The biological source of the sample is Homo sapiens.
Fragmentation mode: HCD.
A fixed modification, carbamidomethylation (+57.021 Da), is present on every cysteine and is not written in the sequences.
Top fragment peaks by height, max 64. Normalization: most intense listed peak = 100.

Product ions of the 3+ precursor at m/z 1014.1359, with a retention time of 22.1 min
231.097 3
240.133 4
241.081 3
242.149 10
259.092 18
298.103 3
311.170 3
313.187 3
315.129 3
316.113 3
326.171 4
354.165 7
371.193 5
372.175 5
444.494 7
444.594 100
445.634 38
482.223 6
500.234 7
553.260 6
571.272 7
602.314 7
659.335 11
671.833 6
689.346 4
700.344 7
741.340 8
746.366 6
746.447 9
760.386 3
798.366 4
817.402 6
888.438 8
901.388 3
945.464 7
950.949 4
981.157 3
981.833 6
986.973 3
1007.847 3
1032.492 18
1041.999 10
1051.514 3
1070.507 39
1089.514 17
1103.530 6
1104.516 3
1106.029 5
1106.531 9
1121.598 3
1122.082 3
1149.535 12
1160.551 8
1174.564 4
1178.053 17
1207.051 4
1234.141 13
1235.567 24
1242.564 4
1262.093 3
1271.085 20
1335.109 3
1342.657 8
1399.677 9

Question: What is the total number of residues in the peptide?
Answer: It has 33 residues.

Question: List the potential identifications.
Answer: EELQAN[Deamidated]GSAPAADKEEPAAAGSGAASPSAAEKG - confident, 99%

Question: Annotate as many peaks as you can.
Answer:
| m/z | ion |
|---|---|
| 659.335 | y7 |
| 746.366 | y8 |
| 817.402 | y9 |
| 888.438 | y10 |
| 945.464 | y11 |
| 1032.492 | y12 |
| 1089.514 | y13 |
| 1160.551 | y14 |
| 1399.677 | y17 |
| 700.344 | y17²⁺ |
| 950.949 | y21²⁺ |
| 1070.507 | y24²⁺ |
| 1106.029 | y25²⁺ |
| 1149.535 | y26²⁺ |
| 1178.053 | y27²⁺ |
| 1235.567 | y28²⁺ |
| 1271.085 | y29²⁺ |
| 1335.109 | y30²⁺ |
| 259.092 | b2 |
| 372.175 | b3 |
| 500.234 | b4 |
| 571.272 | b5 |
| 901.388 | b9 |
| 241.081 | b2-H2O |
| 354.165 | b3-H2O |
| 482.223 | b4-H2O |
| 553.260 | b5-H2O |
| 231.097 | a2 |
| 240.133 | int APA |
| 242.149 | int LQ |
| 311.170 | int APAA |
| 313.187 | int LQA |
| 315.129 | int QAN[Deamidated] |
| 371.193 | int ELQ |
| 1106.531 | y25²⁺ isotope |